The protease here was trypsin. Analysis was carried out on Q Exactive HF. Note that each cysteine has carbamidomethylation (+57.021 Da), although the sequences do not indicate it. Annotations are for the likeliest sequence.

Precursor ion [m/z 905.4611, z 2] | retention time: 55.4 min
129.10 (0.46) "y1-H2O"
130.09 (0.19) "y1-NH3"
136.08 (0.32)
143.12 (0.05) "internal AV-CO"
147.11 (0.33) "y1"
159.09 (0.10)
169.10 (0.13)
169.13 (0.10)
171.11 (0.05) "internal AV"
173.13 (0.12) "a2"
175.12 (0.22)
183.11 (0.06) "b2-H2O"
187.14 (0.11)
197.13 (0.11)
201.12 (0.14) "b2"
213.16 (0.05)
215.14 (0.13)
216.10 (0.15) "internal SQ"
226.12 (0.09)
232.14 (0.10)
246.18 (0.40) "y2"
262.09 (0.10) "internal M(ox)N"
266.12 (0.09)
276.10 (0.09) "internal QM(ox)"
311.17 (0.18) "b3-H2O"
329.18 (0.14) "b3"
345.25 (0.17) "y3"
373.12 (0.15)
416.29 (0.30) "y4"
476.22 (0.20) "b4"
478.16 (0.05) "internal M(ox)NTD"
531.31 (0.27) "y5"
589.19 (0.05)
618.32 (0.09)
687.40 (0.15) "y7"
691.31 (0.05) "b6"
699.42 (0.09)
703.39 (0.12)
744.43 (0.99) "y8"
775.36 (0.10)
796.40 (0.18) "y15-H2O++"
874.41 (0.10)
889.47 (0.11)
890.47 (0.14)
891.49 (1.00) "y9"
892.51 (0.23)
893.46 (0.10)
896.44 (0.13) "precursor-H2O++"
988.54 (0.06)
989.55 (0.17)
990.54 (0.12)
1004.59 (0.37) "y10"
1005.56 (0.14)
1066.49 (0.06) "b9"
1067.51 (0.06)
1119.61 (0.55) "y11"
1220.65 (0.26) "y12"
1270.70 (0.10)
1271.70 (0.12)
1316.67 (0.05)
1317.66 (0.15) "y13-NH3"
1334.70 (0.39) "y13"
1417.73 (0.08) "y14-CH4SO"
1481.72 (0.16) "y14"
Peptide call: LSQM(ox)NTDLFGGVDAVVK (0.90)
Modifications: oxidation on M4
Intensity explained: 69%
Bonds covered: 14 of 16
Order not fixed by the main ion series: L1-S2, G11-V12